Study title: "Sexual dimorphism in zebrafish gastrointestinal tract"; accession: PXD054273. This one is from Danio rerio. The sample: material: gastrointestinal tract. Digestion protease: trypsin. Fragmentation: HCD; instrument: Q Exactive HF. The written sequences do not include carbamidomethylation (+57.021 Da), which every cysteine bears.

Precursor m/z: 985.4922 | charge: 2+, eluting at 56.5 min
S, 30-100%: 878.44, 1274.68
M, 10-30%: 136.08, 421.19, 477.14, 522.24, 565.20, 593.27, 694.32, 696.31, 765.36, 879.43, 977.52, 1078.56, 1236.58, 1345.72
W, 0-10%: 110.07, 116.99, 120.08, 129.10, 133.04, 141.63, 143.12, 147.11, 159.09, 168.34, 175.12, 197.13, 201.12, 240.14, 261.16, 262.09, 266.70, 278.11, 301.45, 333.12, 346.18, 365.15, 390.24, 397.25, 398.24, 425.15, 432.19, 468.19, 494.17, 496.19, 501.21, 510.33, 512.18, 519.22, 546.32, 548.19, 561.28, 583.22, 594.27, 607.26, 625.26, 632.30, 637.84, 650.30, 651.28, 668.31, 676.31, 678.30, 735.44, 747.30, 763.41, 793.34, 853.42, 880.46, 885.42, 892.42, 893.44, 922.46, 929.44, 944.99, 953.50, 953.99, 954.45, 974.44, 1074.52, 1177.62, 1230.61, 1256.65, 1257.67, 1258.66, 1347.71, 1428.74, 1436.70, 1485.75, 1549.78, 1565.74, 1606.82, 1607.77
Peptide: ISYGGM(+15.99)APVTVLATATCNK
Probability correct: 99%
Precursor mass error: +2.5 ppm
Protein match: Xanthine dehydrogenase/oxidase (xdh, E7F022)
Location: 471-489
Observed mass: 1968.970 Da
Explained peaks:
129.10 → y1-H2O
133.04 → immonium C(cam)
136.08 → immonium Y
147.11 → y1
197.13 → int. PV
201.12 → b2
261.16 → y2
262.09 → int. TC
278.11 → int. YGG
333.12 → int. ATC
346.18 → b3-H2O
365.15 → int. SYGG
397.25 → int. PVTV
421.19 → y3
425.15 → int. YGGM(+15.99)
510.33 → int. PVTVL
522.24 → y4
593.27 → y5
607.26 → b6-H2O
625.26 → b6
632.30 → b7-CH4SO
637.84 → y12++
668.31 → a7
676.31 → y6-H2O
678.30 → b7-H2O
694.32 → y6
696.31 → b7
765.36 → y7
793.34 → b8
878.44 → y8
885.42 → y17++
892.42 → b9
977.52 → y9
1074.52 → b11-H2O
1078.56 → y10
1177.62 → y11
1256.65 → y12-H2O
1257.67 → y12-NH3
1258.66 → b13-H2O
1274.68 → y12
1345.72 → y13
1549.78 → b16
1606.82 → y16